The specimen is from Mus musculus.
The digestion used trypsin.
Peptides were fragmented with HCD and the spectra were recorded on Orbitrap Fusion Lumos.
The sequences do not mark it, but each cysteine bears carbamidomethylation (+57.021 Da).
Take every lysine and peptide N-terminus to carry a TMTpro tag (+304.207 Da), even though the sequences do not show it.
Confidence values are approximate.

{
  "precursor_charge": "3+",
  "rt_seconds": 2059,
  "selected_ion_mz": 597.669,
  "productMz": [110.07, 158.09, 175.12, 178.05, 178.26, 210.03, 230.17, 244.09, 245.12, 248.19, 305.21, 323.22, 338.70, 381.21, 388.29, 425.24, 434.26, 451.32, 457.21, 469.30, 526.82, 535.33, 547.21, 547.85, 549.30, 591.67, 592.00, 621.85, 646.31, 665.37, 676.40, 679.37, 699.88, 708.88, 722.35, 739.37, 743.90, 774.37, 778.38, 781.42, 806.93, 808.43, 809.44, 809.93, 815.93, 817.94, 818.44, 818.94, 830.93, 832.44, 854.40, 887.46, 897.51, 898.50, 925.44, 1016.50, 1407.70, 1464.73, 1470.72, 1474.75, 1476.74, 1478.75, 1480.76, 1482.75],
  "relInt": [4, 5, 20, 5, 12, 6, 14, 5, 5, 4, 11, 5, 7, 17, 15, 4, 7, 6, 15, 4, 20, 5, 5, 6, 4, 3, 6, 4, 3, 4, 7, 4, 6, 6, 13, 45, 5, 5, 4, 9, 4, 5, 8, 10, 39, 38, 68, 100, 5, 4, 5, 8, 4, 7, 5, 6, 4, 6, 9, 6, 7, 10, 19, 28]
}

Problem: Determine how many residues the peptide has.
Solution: The peptide has 10 residues.

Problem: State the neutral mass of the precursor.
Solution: 1789.985 Da; that is (m/z − 1.00728) times 3.

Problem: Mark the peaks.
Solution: y1 (175.12); y5 (549.30); y6 (739.37); y7 (854.40); y8 (925.44); y9++ (679.37); b1 (434.26); b3++ (469.30); b4++ (526.82); b5++ (621.85); b6++ (665.37); b7++ (708.88); y1-NH3 (158.09); y2-NH3 (245.12); y6-NH3 (722.35); b7-H2O++ (699.88); precursor-H2O+++ (591.67); precursor-NH3+++ (592.00); whole tag (305.21)

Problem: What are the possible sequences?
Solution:
#1 EKADW(+3.99)SSLSR - 90%

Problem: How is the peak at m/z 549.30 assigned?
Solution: mz=549.30; ion=y5; description=the last 5 residues (SSLSR), charge 1+